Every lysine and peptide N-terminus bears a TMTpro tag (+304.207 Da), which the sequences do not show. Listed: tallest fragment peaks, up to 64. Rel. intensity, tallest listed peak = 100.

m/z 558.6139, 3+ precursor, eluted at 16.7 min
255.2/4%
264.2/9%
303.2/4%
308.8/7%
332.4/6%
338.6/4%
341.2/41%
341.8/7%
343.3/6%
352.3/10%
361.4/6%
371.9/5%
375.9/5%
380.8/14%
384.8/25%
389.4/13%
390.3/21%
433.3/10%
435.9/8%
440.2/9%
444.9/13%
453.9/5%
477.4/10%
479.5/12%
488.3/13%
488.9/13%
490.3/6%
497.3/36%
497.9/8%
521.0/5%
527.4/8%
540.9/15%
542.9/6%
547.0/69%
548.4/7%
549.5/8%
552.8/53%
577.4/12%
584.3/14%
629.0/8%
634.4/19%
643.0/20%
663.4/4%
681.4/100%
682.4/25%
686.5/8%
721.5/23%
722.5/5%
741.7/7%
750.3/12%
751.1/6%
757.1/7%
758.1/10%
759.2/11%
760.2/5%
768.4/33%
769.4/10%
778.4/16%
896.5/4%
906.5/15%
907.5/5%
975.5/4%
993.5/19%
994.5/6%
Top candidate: no reliable match
Measured neutral mass: 1672.820 Da

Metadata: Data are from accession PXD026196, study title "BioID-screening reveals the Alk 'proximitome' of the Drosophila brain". Species sampled: Drosophila melanogaster. Sample details: material: larval brain; extract: streptavidin pull-down of biotinylated proteins. Proteins were cut into peptides with trypsin. Spectra were acquired by CID fragmentation; the instrument was Orbitrap Fusion Lumos. The fragment scans are low resolution (about ±0.5 m/z).